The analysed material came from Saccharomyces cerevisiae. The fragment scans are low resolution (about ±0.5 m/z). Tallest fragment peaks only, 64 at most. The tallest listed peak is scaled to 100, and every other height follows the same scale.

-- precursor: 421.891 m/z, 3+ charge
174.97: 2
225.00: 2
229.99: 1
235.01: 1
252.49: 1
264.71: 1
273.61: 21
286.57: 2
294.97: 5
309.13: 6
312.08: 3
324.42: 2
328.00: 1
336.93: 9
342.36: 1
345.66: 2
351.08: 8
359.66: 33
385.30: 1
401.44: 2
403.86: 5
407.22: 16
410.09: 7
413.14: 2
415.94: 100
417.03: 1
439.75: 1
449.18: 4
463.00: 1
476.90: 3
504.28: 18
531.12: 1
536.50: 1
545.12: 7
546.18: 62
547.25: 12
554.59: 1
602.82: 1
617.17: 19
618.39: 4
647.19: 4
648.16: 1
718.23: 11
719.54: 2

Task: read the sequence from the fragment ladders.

The precursor sits at m/z 421.891 with charge 3+, so the neutral mass is 1262.651 Da.

y series | from C-terminus | start H2O + H+ (19.018):
y1 174.97: +155.95 = R
y2 312.08: +137.11 = H
y3 449.18: +137.10 = H
y4 546.18: +97.00 = P
y5 647.19: +101.01 = T
MH+ minus the last y ion: 616.47 = residues left unassigned

The b ladder begins at 1.007 (a proton) and is read from the N-terminus:
b2 504.28: +503.27 = possibly C(+57.02) + N, or H + H, after taking off the terminal +229.16
b3 617.17: +112.89 = L/I
b4 718.23: +101.06 = T

What the steps support is {503.27}LTPHHR; they leave the rest open. L stands for leucine or isoleucine, which have the same mass.

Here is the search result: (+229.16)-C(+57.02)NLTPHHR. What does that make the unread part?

(+229.16)-C(+57.02)N weighs 503.237, for the gap of 503.27.
Total: 1262.651 Da calculated, 1262.651 Da from the precursor.

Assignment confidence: 99%
Identified fragments:
415.94	p-H2O+++
546.18	y4
359.66	b4++
273.61	y4++
617.17	b3
504.28	b2
547.25	y4 isotope
718.23	b4
351.08	b4-H2O++ or b4-NH3++
545.12	b7++
294.97	y2-NH3
449.18	y3
647.19	y5
312.08	y2
476.90	b6++
174.97	y1
648.16	y5 isotope